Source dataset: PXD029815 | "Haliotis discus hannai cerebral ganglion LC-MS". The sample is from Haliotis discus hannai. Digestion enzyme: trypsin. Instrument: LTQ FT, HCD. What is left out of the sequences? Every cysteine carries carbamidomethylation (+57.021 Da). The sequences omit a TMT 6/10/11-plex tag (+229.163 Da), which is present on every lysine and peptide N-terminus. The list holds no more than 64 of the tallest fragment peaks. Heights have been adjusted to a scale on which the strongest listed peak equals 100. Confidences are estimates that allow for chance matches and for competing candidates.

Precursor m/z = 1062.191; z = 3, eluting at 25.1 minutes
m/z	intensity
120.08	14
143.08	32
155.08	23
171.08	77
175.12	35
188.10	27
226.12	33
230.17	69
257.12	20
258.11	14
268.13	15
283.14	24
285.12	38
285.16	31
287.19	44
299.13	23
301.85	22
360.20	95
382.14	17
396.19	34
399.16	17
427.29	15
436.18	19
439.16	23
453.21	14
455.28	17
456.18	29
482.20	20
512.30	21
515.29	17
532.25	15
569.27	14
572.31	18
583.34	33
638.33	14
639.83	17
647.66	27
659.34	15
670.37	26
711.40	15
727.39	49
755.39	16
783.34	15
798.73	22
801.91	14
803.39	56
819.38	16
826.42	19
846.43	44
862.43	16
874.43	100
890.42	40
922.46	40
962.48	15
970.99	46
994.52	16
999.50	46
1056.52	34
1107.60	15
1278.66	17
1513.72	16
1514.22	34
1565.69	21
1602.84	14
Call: GPAGASGPP[+15.9949]GLNGPVGAP[+15.9949]GNSGPP[+15.9949]GPSGERGER
Confidence: 30%
Other candidates: something else (70%)
Precursor neutral mass: 3183.551 Da
Assigned peaks:
175.12: y1
226.12: int(PAG)
230.17: intact tag
268.13: int(GPP[+15.9949])
285.12: int(P[+15.9949]GN)
285.16: int(GLN)
287.19: b1
299.13: int(GAP[+15.9949]G)
427.29: a3
455.28: b3
512.30: b4
569.27: y11-NH3++
583.34: b5
670.37: b6
727.39: b7
783.34: y16-NH3++
994.52: b10
1056.52: prec-NH3+++
1107.60: b11
1278.66: b13
1565.69: y16-NH3
1602.84: b17